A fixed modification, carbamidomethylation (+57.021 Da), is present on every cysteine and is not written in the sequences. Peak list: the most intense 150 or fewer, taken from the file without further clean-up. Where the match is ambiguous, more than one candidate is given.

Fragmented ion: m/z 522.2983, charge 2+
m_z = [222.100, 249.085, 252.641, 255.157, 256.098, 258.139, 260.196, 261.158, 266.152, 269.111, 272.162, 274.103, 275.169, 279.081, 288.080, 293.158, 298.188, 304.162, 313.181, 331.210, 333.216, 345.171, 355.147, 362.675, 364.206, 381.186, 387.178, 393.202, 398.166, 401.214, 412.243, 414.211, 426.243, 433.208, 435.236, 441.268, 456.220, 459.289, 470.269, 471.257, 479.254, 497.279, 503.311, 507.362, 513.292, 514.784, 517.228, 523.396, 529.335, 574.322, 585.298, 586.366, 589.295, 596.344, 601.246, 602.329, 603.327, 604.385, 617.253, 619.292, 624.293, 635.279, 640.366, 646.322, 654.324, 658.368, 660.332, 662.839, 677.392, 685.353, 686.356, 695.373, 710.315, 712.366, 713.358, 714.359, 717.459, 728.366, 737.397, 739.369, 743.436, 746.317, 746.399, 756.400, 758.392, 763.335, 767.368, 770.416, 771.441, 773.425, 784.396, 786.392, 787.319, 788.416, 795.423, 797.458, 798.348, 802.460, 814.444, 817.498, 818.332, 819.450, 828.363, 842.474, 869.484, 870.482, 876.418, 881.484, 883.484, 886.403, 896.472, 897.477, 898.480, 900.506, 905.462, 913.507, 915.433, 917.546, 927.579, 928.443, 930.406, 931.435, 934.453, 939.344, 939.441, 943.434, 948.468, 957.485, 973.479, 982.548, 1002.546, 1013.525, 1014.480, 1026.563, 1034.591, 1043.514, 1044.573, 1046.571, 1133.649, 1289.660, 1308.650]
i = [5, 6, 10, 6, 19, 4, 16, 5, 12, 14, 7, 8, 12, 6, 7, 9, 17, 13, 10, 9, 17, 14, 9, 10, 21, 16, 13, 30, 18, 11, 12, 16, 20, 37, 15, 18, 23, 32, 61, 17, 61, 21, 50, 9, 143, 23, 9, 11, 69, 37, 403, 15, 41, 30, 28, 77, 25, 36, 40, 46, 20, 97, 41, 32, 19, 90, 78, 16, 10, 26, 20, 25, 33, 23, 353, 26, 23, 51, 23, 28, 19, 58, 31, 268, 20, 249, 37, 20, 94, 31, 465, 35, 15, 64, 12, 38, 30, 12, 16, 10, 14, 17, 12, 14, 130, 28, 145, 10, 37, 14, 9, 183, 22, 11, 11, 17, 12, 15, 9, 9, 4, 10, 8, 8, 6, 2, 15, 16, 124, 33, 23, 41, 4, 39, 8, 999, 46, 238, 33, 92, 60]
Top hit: (+27.99)-RITADQALK - 55%; or something else - 45%
Observed mass: 1042.582 Da
What each peak is:
260.196 y2
459.289 y4
574.322 y5
746.399 y7
298.188 b2
470.269 b4
585.298 b5
293.158 b5^2
713.358 b6
784.396 b7
897.477 b8
842.474 y8-NH3
767.368 b7-NH3
756.400 a7
869.484 a8
513.292 prec-H2O^2
714.359 b6 M+1
870.482 a8 M+1
898.480 b8 M+1

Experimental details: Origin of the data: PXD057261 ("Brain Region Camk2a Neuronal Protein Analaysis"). The sample under study is from Mus musculus. Conditions of this sample: extract: BONCAT-labelled protein enrichment (DBCO beads). Peptides were generated by digestion with trypsin. The peptides were measured on timsTOF Pro.